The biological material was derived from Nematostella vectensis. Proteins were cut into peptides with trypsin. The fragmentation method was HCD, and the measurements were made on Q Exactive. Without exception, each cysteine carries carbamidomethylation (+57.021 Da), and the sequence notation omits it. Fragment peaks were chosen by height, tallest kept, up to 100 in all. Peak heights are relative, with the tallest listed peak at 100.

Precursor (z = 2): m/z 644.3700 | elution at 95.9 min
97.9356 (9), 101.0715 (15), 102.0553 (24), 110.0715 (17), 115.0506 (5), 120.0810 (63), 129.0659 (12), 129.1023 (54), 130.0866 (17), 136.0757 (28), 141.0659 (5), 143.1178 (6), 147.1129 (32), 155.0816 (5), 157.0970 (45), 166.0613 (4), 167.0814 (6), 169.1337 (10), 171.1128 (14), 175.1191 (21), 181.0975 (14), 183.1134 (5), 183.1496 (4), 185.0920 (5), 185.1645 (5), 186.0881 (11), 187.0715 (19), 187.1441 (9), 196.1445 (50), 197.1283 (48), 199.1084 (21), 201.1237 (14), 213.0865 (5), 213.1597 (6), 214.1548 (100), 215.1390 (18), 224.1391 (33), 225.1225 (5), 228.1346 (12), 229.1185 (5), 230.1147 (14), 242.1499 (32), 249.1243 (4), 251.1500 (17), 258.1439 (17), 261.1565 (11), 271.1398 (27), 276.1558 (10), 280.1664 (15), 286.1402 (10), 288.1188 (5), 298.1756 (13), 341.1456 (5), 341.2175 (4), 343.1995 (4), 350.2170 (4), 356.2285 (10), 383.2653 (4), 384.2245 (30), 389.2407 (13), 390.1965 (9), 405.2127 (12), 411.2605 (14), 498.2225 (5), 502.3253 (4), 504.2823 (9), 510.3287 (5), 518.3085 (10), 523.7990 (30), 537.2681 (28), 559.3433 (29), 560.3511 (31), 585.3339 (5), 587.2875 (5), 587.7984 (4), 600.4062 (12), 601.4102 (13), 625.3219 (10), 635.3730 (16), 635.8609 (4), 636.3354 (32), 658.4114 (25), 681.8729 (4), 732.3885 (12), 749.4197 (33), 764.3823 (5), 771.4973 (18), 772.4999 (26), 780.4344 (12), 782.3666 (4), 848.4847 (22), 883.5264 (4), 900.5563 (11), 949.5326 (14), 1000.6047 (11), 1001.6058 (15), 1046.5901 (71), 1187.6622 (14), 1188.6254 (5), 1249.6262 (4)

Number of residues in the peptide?
12 residues long.

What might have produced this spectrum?
QLPTVIVFEGGK
Certainty: confident
Alternative assignments: none close

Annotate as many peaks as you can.
147.1129 y(1); 261.1565 y(3); 390.1965 y(4); 537.2681 y(5); 636.3354 y(6); 749.4197 y(7); 848.4847 y(8); 949.5326 y(9); 1046.5901 y(10); 523.7990 y(10)(2+); 242.1499 b(2); 129.1023 y(1)-H2O; 130.0866 y(1)-NH3; 732.3885 y(7)-NH3; 224.1391 b(2)-H2O; 225.1225 b(2)-NH3; 101.0715 a(1); 214.1548 a(2); 635.8609 precursor-NH3(2+); 280.1664 int. PTV-H2O; 298.1756 int. PTV; 411.2605 int. LPTV; 510.3287 int. PTVIV; 102.0553 immonium E; 120.0810 immonium F